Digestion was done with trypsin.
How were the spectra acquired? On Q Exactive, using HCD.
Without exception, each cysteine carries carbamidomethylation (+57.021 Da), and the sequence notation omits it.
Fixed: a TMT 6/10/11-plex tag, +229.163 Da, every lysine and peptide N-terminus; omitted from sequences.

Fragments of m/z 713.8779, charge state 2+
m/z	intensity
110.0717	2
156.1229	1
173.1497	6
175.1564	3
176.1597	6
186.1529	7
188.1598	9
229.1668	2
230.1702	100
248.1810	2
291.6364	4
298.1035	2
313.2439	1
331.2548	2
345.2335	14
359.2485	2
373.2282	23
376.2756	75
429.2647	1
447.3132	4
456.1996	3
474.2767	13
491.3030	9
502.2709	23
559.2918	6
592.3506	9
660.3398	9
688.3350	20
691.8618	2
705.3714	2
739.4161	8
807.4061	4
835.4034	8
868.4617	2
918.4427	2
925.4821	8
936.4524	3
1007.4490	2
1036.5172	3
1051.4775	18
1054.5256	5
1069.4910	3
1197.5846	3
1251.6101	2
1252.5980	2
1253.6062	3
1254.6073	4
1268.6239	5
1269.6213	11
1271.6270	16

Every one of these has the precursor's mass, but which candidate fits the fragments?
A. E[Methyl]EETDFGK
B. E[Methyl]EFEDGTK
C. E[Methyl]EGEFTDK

Selected: C, E[Methyl]EGEFTDK.

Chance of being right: 0.90
Assigned peaks:
m/z 376.28: y1
m/z 491.30: y2
m/z 592.35: y3
m/z 739.42: y4
m/z 868.46: y5
m/z 925.48: y6
m/z 1054.53: y7
m/z 373.23: b1
m/z 502.27: b2
m/z 559.29: b3
m/z 688.34: b4
m/z 835.40: b5
m/z 936.45: b6
m/z 1051.48: b7
m/z 359.25: y1-NH3
m/z 1036.52: y7-H2O
m/z 918.44: b6-H2O
m/z 345.23: a1
m/z 474.28: a2
m/z 660.34: a4
m/z 807.41: a5
m/z 230.17: tag ion